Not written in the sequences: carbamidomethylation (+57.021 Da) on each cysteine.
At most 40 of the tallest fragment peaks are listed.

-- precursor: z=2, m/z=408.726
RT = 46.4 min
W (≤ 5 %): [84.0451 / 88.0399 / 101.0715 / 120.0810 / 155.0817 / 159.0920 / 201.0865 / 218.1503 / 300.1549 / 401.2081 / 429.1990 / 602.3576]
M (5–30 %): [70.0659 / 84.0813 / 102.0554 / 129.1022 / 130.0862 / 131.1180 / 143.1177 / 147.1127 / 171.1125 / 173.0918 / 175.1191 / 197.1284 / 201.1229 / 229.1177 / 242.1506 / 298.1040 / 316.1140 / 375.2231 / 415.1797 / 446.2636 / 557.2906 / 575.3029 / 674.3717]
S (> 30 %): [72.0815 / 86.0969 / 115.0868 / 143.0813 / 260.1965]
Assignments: imm(V) (72.0815), imm(E-H2O) (84.0451), imm(K-NH3) (84.0813), imm(L/I) (86.0969), imm(D) (88.0399), imm(E) (102.0554), a2 (115.0868), y1-H2O (129.1022), y1-NH3 (130.0862), b2 (143.0813), int. AV-CO (143.1177), y1 (147.1127), int. AV (171.1125), int. EA-CO (173.0918), int. EA (201.0865), int. VE-CO (201.1229), int. VE (229.1177), b3 (242.1506), y2 (260.1965), int. EAD-H2O (298.1040), int. AVE (300.1549), int. EAD (316.1140), y3 (375.2231), int. VEAD (415.1797), int. EADL (429.1990), y4 (446.2636), y5-H2O (557.2906), y5 (575.3029), y6 (674.3717)
Sequence: AAVEADLK
Confidence: 99%
Mods: none | Chemical formula: C35H61N9O13 | Explained intensity: 91% | Bond coverage: 6 of 7 | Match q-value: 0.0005 | Neutral mass: 815.437 Da | Order taken from the database: none

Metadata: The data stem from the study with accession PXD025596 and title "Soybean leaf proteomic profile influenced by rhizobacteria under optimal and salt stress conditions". Species of origin: Glycine max. Experimental condition: material: leaf; setting: growth chamber, vermiculite; time: 28 days after planting. Protein cleavage by trypsin. Instrument: Q Exactive HF.